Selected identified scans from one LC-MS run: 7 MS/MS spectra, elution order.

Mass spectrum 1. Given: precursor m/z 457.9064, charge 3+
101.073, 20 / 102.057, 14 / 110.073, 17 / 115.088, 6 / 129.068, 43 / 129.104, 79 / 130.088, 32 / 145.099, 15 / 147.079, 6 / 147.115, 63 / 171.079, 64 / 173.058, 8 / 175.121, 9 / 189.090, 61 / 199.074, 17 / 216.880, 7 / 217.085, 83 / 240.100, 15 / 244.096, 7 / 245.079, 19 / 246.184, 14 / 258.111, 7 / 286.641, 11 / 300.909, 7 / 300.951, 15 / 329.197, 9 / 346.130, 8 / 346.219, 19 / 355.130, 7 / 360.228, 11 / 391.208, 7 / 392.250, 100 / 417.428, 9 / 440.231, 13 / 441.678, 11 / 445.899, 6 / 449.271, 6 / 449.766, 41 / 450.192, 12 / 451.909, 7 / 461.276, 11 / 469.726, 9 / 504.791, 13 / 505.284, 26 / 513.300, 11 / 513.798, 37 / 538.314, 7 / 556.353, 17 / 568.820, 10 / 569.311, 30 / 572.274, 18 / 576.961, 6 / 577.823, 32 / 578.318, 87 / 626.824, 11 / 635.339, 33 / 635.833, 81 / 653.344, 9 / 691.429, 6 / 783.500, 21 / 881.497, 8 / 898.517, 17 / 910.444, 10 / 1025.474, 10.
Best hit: TDEQN[Deamidated]ARPVNVK (secure)
Peak identities:
101.073, 20 imm(Q) / 102.057, 14 imm(E) / 110.073, 17 ? / 115.088, 6 ? / 129.068, 43 ? / 129.104, 79 y1-H2O / 130.088, 32 y1-NH3 / 145.099, 15 ? / 147.079, 6 ? / 147.115, 63 y1 / 171.079, 64 ? / 173.058, 8 ? / 175.121, 9 ? / 189.090, 61 a2 / 199.074, 17 b2-H2O / 216.880, 7 ? / 217.085, 83 b2 / 240.100, 15 int. EQ-H2O / 244.096, 7 int. QN[Deamidated] / 245.079, 19 int. DE / 246.184, 14 y2 / 258.111, 7 int. EQ / 286.641, 11 ? / 300.909, 7 ? / 300.951, 15 ? / 329.197, 9 ? / 346.130, 8 b3 / 346.219, 19 ? / 355.130, 7 ? / 360.228, 11 y3 / 391.208, 7 ? / 392.250, 100 y7++ / 417.428, 9 ? / 440.231, 13 int. N[Deamidated]ARP / 441.678, 11 ? / 445.899, 6 ? / 449.271, 6 ? / 449.766, 41 y8++ / 450.192, 12 ? / 451.909, 7 ? / 461.276, 11 ? / 469.726, 9 ? / 504.791, 13 ? / 505.284, 26 y9-NH3++ / 513.300, 11 ? / 513.798, 37 y9++ / 538.314, 7 ? / 556.353, 17 y5 / 568.820, 10 ? / 569.311, 30 y10-H2O++ / 572.274, 18 ? / 576.961, 6 ? / 577.823, 32 ? / 578.318, 87 y10++ / 626.824, 11 y11-H2O++ / 635.339, 33 ? / 635.833, 81 y11++ / 653.344, 9 ? / 691.429, 6 ? / 783.500, 21 y7 / 881.497, 8 y8-NH3 / 898.517, 17 y8 / 910.444, 10 ? / 1025.474, 10 ?.

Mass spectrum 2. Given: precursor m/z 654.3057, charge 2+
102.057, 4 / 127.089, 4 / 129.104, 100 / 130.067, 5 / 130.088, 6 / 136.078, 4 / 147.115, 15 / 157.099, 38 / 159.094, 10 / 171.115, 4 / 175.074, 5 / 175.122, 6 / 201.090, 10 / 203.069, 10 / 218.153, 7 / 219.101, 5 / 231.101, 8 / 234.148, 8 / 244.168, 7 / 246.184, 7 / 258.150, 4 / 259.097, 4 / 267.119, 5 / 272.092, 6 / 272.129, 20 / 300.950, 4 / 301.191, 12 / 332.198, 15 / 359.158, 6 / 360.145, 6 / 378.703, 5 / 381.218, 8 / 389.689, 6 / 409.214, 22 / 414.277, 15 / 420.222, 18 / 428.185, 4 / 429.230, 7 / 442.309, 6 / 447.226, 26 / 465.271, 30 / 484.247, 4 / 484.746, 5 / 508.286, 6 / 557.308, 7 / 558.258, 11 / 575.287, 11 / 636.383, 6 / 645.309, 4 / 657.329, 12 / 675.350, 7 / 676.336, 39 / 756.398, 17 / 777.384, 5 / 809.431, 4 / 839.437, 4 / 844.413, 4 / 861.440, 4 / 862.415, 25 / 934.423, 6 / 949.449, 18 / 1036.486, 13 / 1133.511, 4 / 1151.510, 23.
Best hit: GVDSSWTQN[Deamidated]NAK (probable)
Peak identities:
102.057, 4 ? / 127.089, 4 ? / 129.104, 100 a2 / 130.067, 5 ? / 130.088, 6 y1-NH3 / 136.078, 4 ? / 147.115, 15 y1 / 157.099, 38 b2 / 159.094, 10 imm(W) / 171.115, 4 ? / 175.074, 5 int. SS / 175.122, 6 ? / 201.090, 10 ? / 203.069, 10 int. DS / 218.153, 7 y2 / 219.101, 5 ? / 231.101, 8 ? / 234.148, 8 ? / 244.168, 7 ? / 246.184, 7 ? / 258.150, 4 ? / 259.097, 4 ? / 267.119, 5 ? / 272.092, 6 ? / 272.129, 20 b3 / 300.950, 4 ? / 301.191, 12 ? / 332.198, 15 y3 / 359.158, 6 b4 / 360.145, 6 ? / 378.703, 5 ? / 381.218, 8 ? / 389.689, 6 ? / 409.214, 22 ? / 414.277, 15 ? / 420.222, 18 ? / 428.185, 4 b5-H2O / 429.230, 7 ? / 442.309, 6 ? / 447.226, 26 y4 / 465.271, 30 ? / 484.247, 4 ? / 484.746, 5 ? / 508.286, 6 ? / 557.308, 7 ? / 558.258, 11 y5-NH3 / 575.287, 11 y5 / 636.383, 6 ? / 645.309, 4 ? / 657.329, 12 ? / 675.350, 7 ? / 676.336, 39 y6 / 756.398, 17 ? / 777.384, 5 ? / 809.431, 4 ? / 839.437, 4 ? / 844.413, 4 y7-H2O / 861.440, 4 ? / 862.415, 25 y7 / 934.423, 6 ? / 949.449, 18 y8 / 1036.486, 13 y9 / 1133.511, 4 y10-H2O / 1151.510, 23 y10.

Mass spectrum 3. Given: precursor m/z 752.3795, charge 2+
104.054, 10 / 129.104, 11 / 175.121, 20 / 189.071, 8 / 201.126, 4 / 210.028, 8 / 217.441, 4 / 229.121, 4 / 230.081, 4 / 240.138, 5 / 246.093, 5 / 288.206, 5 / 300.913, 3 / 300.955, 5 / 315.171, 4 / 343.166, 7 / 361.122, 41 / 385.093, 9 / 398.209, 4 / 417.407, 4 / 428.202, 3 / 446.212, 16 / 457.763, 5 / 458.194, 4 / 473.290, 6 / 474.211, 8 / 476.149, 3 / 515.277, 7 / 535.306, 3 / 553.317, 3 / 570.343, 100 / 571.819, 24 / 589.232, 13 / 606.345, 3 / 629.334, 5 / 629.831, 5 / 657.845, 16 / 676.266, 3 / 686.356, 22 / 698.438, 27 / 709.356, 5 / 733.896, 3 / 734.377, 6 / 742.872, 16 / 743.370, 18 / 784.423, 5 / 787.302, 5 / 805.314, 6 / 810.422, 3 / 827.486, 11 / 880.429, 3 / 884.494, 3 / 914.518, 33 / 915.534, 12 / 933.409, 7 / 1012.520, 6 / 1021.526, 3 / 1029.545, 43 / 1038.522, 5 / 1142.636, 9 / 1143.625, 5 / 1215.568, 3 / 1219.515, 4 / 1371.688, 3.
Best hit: MGGDIDSEKPGQIR as its M+1 isotope (secure)
Peak identities:
104.054, 10 imm(M) / 129.104, 11 ? / 175.121, 20 y1 / 189.071, 8 b2 / 201.126, 4 int. DI-CO / 210.028, 8 ? / 217.441, 4 ? / 229.121, 4 int. DI / 230.081, 4 int. GGD / 240.138, 5 ? / 246.093, 5 b3 / 288.206, 5 y2 / 300.913, 3 ? / 300.955, 5 ? / 315.171, 4 ? / 343.166, 7 int. GGDI / 361.122, 41 b4 / 385.093, 9 ? / 398.209, 4 ? / 417.407, 4 ? / 428.202, 3 ? / 446.212, 16 a5 / 457.763, 5 y8++ / 458.194, 4 ? / 473.290, 6 y4 / 474.211, 8 b5 / 476.149, 3 ? / 515.277, 7 y9++ / 535.306, 3 ? / 553.317, 3 y5-NH3 / 570.343, 100 y5 / 571.819, 24 y10++ / 589.232, 13 b6 / 606.345, 3 ? / 629.334, 5 y11++ / 629.831, 5 y11++ isotope / 657.845, 16 y12++ / 676.266, 3 b7 / 686.356, 22 y13++ / 698.438, 27 y6 / 709.356, 5 ? / 733.896, 3 ? / 734.377, 6 ? / 742.872, 16 precursor-H2O++ / 743.370, 18 precursor-NH3++ / 784.423, 5 ? / 787.302, 5 b8-H2O / 805.314, 6 b8 / 810.422, 3 ? / 827.486, 11 y7 / 880.429, 3 ? / 884.494, 3 ? / 914.518, 33 y8 / 915.534, 12 ? / 933.409, 7 b9 / 1012.520, 6 y9-NH3 / 1021.526, 3 ? / 1029.545, 43 y9 / 1038.522, 5 ? / 1142.636, 9 y10 / 1143.625, 5 ? / 1215.568, 3 ? / 1219.515, 4 ? / 1371.688, 3 ?.

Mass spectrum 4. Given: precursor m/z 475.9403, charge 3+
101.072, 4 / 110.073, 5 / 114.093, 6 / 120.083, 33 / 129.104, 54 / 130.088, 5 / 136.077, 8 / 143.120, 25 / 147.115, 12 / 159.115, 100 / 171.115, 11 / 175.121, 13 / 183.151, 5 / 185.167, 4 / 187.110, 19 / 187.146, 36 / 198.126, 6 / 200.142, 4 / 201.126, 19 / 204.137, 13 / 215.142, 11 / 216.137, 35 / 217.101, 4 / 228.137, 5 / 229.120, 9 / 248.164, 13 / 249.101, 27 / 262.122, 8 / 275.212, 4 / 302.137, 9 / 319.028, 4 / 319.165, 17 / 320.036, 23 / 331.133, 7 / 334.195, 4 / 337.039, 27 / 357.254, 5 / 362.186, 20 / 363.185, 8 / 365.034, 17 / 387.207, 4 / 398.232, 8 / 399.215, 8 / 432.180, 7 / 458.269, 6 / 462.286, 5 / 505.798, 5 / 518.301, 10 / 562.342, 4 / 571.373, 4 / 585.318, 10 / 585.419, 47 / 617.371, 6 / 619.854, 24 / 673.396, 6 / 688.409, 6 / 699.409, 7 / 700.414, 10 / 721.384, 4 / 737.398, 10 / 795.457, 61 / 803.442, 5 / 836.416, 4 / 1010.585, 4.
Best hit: SVDISKPISVSHR as its M+1 isotope (secure)
Peak identities:
101.072, 4 ? / 110.073, 5 imm(H) / 114.093, 6 ? / 120.083, 33 ? / 129.104, 54 ? / 130.088, 5 ? / 136.077, 8 ? / 143.120, 25 ? / 147.115, 12 ? / 159.115, 100 a2 / 171.115, 11 ? / 175.121, 13 y1 / 183.151, 5 ? / 185.167, 4 ? / 187.110, 19 b2 / 187.146, 36 ? / 198.126, 6 ? / 200.142, 4 ? / 201.126, 19 ? / 204.137, 13 ? / 215.142, 11 ? / 216.137, 35 ? / 217.101, 4 ? / 228.137, 5 ? / 229.120, 9 ? / 248.164, 13 ? / 249.101, 27 ? / 262.122, 8 ? / 275.212, 4 ? / 302.137, 9 b3 / 319.028, 4 ? / 319.165, 17 ? / 320.036, 23 ? / 331.133, 7 ? / 334.195, 4 ? / 337.039, 27 ? / 357.254, 5 ? / 362.186, 20 ? / 363.185, 8 ? / 365.034, 17 ? / 387.207, 4 ? / 398.232, 8 y7++ / 399.215, 8 y3 / 432.180, 7 ? / 458.269, 6 ? / 462.286, 5 ? / 505.798, 5 y9++ / 518.301, 10 ? / 562.342, 4 y10++ / 571.373, 4 ? / 585.318, 10 y5 / 585.419, 47 ? / 617.371, 6 ? / 619.854, 24 y11++ / 673.396, 6 ? / 688.409, 6 ? / 699.409, 7 ? / 700.414, 10 ? / 721.384, 4 ? / 737.398, 10 ? / 795.457, 61 y7 / 803.442, 5 ? / 836.416, 4 ? / 1010.585, 4 y9.

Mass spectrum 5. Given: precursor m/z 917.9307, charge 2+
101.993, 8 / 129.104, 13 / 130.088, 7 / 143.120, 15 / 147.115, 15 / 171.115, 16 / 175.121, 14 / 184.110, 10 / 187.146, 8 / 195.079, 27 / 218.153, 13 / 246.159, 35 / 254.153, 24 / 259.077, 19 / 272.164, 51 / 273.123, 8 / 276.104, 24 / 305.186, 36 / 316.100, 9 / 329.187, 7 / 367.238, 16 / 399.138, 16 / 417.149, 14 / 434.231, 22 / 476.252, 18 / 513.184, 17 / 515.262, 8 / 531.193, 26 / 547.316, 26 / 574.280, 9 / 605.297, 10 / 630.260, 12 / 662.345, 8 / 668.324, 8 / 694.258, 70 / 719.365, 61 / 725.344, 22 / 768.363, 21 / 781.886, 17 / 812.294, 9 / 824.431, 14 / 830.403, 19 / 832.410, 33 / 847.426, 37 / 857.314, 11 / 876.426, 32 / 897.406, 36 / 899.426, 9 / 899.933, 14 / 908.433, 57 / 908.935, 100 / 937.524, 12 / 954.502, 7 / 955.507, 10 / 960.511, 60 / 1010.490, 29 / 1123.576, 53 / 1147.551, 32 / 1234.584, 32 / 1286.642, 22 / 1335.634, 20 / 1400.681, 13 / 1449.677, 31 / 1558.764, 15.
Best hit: QM[Oxidation]GTNYYLQGDIESAK as its M+1 isotope (secure)
Peak identities:
101.993, 8 ? / 129.104, 13 y1-H2O / 130.088, 7 y1-NH3 / 143.120, 15 ? / 147.115, 15 y1 / 171.115, 16 ? / 175.121, 14 ? / 184.110, 10 ? / 187.146, 8 ? / 195.079, 27 ? / 218.153, 13 y2 / 246.159, 35 ? / 254.153, 24 ? / 259.077, 19 b2-NH3 / 272.164, 51 ? / 273.123, 8 int. GTN / 276.104, 24 b2 / 305.186, 36 y3 / 316.100, 9 b3-NH3 / 329.187, 7 ? / 367.238, 16 ? / 399.138, 16 ? / 417.149, 14 b4-NH3 / 434.231, 22 y4 / 476.252, 18 ? / 513.184, 17 ? / 515.262, 8 ? / 531.193, 26 b5-NH3 / 547.316, 26 y5 / 574.280, 9 ? / 605.297, 10 ? / 630.260, 12 ? / 662.345, 8 y6 / 668.324, 8 ? / 694.258, 70 b6-NH3 / 719.365, 61 y7 / 725.344, 22 ? / 768.363, 21 ? / 781.886, 17 ? / 812.294, 9 ? / 824.431, 14 ? / 830.403, 19 y8-NH3 / 832.410, 33 ? / 847.426, 37 y8 / 857.314, 11 ? / 876.426, 32 ? / 897.406, 36 ? / 899.426, 9 ? / 899.933, 14 ? / 908.433, 57 precursor-H2O++ / 908.935, 100 precursor-H2O++ isotope / 937.524, 12 ? / 954.502, 7 ? / 955.507, 10 ? / 960.511, 60 y9 / 1010.490, 29 ? / 1123.576, 53 y10 / 1147.551, 32 ? / 1234.584, 32 ? / 1286.642, 22 y11 / 1335.634, 20 ? / 1400.681, 13 y12 / 1449.677, 31 ? / 1558.764, 15 y14.

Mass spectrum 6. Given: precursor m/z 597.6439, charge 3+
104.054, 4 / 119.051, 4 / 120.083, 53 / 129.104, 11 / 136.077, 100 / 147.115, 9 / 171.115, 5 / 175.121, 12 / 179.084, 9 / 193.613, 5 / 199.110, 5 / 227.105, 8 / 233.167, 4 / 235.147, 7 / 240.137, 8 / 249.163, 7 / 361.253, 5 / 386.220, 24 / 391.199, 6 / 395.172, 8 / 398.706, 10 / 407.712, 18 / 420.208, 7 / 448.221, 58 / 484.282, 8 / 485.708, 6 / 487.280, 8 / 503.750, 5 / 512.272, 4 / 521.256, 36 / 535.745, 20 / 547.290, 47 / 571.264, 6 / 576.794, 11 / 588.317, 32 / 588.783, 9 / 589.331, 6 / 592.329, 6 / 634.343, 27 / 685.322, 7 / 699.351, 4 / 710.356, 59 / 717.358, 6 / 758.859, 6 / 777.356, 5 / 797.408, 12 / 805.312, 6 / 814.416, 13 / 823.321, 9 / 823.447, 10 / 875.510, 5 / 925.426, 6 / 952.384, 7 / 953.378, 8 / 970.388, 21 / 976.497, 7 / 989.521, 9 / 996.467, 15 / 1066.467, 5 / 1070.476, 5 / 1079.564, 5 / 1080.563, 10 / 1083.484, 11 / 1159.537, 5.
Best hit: EKIGVMFGNPETTPGGR as its M+1 isotope (probable)
Peak identities:
104.054, 4 imm(M) / 119.051, 4 ? / 120.083, 53 imm(F) / 129.104, 11 ? / 136.077, 100 ? / 147.115, 9 ? / 171.115, 5 ? / 175.121, 12 y1 / 179.084, 9 ? / 193.613, 5 y4++ / 199.110, 5 ? / 227.105, 8 ? / 233.167, 4 ? / 235.147, 7 ? / 240.137, 8 b2-H2O / 249.163, 7 ? / 361.253, 5 ? / 386.220, 24 y4 / 391.199, 6 ? / 395.172, 8 ? / 398.706, 10 y8-H2O++ / 407.712, 18 y8++ / 420.208, 7 ? / 448.221, 58 ? / 484.282, 8 ? / 485.708, 6 ? / 487.280, 8 ? / 503.750, 5 ? / 512.272, 4 ? / 521.256, 36 ? / 535.745, 20 ? / 547.290, 47 ? / 571.264, 6 ? / 576.794, 11 ? / 588.317, 32 y6 / 588.783, 9 ? / 589.331, 6 ? / 592.329, 6 ? / 634.343, 27 ? / 685.322, 7 ? / 699.351, 4 y7-H2O / 710.356, 59 ? / 717.358, 6 y7 / 758.859, 6 ? / 777.356, 5 ? / 797.408, 12 ? / 805.312, 6 ? / 814.416, 13 y8 / 823.321, 9 ? / 823.447, 10 ? / 875.510, 5 ? / 925.426, 6 ? / 952.384, 7 ? / 953.378, 8 ? / 970.388, 21 ? / 976.497, 7 b9 / 989.521, 9 ? / 996.467, 15 ? / 1066.467, 5 ? / 1070.476, 5 ? / 1079.564, 5 ? / 1080.563, 10 ? / 1083.484, 11 ? / 1159.537, 5 ?.

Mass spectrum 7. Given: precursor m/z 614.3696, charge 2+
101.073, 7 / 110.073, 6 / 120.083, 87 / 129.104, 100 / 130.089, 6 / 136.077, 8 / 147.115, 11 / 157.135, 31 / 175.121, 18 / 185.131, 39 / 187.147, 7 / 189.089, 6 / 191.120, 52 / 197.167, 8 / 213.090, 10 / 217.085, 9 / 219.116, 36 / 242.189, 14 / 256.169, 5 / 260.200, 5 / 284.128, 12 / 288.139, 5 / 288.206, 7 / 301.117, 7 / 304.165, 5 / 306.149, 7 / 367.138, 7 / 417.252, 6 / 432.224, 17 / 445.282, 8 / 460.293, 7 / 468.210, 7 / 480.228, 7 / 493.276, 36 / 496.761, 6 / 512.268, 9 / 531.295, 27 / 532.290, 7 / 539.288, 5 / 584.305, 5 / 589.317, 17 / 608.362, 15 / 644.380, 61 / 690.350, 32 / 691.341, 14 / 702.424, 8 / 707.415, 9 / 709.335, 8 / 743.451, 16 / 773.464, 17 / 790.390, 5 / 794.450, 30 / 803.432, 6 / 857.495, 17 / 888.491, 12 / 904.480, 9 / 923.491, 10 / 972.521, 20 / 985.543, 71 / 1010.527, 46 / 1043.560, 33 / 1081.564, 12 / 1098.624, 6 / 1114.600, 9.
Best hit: KLPDAIEIATR as its M+1 isotope (secure)
Peak identities:
101.073, 7 ? / 110.073, 6 ? / 120.083, 87 ? / 129.104, 100 ? / 130.089, 6 ? / 136.077, 8 ? / 147.115, 11 ? / 157.135, 31 ? / 175.121, 18 y1 / 185.131, 39 ? / 187.147, 7 ? / 189.089, 6 ? / 191.120, 52 ? / 197.167, 8 ? / 213.090, 10 ? / 217.085, 9 ? / 219.116, 36 ? / 242.189, 14 b2 / 256.169, 5 ? / 260.200, 5 ? / 284.128, 12 ? / 288.139, 5 ? / 288.206, 7 ? / 301.117, 7 ? / 304.165, 5 ? / 306.149, 7 ? / 367.138, 7 ? / 417.252, 6 ? / 432.224, 17 ? / 445.282, 8 ? / 460.293, 7 y4 / 468.210, 7 ? / 480.228, 7 ? / 493.276, 36 y9++ / 496.761, 6 ? / 512.268, 9 ? / 531.295, 27 ? / 532.290, 7 ? / 539.288, 5 ? / 584.305, 5 ? / 589.317, 17 ? / 608.362, 15 ? / 644.380, 61 ? / 690.350, 32 ? / 691.341, 14 ? / 702.424, 8 y6 / 707.415, 9 ? / 709.335, 8 ? / 743.451, 16 ? / 773.464, 17 y7 / 790.390, 5 ? / 794.450, 30 ? / 803.432, 6 ? / 857.495, 17 ? / 888.491, 12 y8 / 904.480, 9 ? / 923.491, 10 ? / 972.521, 20 ? / 985.543, 71 y9 / 1010.527, 46 ? / 1043.560, 33 ? / 1081.564, 12 ? / 1098.624, 6 y10 / 1114.600, 9 ?.

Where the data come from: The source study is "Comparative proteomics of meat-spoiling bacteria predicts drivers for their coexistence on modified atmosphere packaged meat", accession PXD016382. Sample details: material: bacterial cells; medium: meat simulation medium; time: exponential growth phase. The sample was digested using trypsin. Fragmentation: HCD; instrument: Q Exactive HF-X.